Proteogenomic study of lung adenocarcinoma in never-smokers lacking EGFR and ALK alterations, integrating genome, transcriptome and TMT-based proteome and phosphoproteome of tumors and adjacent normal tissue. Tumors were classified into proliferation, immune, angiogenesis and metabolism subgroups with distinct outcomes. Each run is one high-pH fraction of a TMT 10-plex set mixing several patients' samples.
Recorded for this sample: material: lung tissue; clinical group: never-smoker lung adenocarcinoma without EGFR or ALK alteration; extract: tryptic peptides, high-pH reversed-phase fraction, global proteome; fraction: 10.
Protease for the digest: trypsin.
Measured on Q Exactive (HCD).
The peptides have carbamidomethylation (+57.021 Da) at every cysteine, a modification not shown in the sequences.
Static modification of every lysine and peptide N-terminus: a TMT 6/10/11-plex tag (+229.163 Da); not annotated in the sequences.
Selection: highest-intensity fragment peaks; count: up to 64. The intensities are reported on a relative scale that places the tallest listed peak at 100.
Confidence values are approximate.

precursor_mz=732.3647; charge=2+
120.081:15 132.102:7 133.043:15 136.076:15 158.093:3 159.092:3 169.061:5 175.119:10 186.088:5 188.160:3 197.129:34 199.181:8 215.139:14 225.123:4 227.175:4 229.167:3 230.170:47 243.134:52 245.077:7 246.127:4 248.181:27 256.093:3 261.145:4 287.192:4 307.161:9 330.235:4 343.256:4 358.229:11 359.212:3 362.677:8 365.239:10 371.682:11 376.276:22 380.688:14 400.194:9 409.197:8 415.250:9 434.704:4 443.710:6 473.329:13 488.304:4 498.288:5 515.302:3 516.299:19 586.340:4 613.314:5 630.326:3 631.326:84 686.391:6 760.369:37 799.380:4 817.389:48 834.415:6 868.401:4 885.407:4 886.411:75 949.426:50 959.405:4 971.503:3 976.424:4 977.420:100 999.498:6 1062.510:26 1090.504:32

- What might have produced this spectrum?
  GAGTDEGCLIEI (confidence 99%)

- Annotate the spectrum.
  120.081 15 unassigned
132.102 7 y1
133.043 15 imm(C(cam))
136.076 15 unassigned
158.093 3 unassigned
159.092 3 unassigned
169.061 5 unassigned
175.119 10 unassigned
186.088 5 unassigned
188.160 3 unassigned
197.129 34 unassigned
199.181 8 int(LI-CO)
215.139 14 unassigned
225.123 4 unassigned
227.175 4 int(LI)
229.167 3 unassigned
230.170 47 tag ion
243.134 52 y2-H2O
245.077 7 int(DE)
246.127 4 unassigned
248.181 27 unassigned
256.093 3 unassigned
261.145 4 y2
287.192 4 b1
307.161 9 unassigned
330.235 4 a2
343.256 4 unassigned
358.229 11 b2
359.212 3 unassigned
362.677 8 unassigned
365.239 10 unassigned
371.682 11 unassigned
376.276 22 unassigned
380.688 14 unassigned
400.194 9 unassigned
409.197 8 unassigned
415.250 9 b3
434.704 4 unassigned
443.710 6 unassigned
473.329 13 unassigned
488.304 4 a4
498.288 5 b4-H2O
515.302 3 unassigned
516.299 19 b4
586.340 4 unassigned
613.314 5 b5-H2O
630.326 3 unassigned
631.326 84 b5
686.391 6 unassigned
760.369 37 b6
799.380 4 b7-H2O
817.389 48 b7
834.415 6 unassigned
868.401 4 unassigned
885.407 4 unassigned
886.411 75 unassigned
949.426 50 a8
959.405 4 b8-H2O
971.503 3 unassigned
976.424 4 unassigned
977.420 100 b8
999.498 6 unassigned
1062.510 26 a9
1090.504 32 b9

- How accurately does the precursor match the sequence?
  Theory gives m/z 732.3661; the error is then -1.9 ppm.

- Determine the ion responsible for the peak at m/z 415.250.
  The signal at m/z 415.250 corresponds to b3, namely the first 3 residues (GAG), charge 1+.